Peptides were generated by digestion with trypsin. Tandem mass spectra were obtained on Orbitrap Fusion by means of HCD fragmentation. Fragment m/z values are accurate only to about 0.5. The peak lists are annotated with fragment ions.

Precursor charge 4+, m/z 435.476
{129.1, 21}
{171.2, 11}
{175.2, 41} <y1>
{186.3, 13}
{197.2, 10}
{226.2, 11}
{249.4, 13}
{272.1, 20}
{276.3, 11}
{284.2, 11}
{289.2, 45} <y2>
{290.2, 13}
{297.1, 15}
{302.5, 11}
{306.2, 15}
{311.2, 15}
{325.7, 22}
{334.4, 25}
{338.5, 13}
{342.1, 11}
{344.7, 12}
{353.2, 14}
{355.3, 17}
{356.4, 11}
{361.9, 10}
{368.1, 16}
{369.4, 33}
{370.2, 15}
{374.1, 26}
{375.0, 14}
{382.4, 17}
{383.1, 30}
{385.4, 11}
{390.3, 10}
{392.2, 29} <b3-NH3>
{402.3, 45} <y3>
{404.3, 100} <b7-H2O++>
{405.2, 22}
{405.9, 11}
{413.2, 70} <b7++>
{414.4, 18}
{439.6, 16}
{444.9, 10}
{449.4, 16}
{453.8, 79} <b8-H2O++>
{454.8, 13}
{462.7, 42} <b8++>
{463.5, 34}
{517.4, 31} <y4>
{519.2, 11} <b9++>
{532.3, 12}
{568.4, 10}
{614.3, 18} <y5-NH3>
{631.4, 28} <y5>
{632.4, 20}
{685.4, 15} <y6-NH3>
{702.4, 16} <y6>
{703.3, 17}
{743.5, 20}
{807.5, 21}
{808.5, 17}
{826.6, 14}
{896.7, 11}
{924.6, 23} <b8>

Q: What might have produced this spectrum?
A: DHRETVSVIANDLNR (99%)

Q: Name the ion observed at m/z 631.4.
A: The annotation at m/z 631.4 is y5, which stands for the last 5 residues (NDLNR), charge 1+.

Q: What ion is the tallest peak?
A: That peak, m/z 404.3, is b7-H2O++: the first 7 residues (DHRETVS), charge 2+ after loss of water.

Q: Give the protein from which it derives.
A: Inositol-3-phosphate synthase (BK022_13930, A0A1S1P4I2), residues 119 to 133.

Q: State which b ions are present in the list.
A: b7, b8 and b9.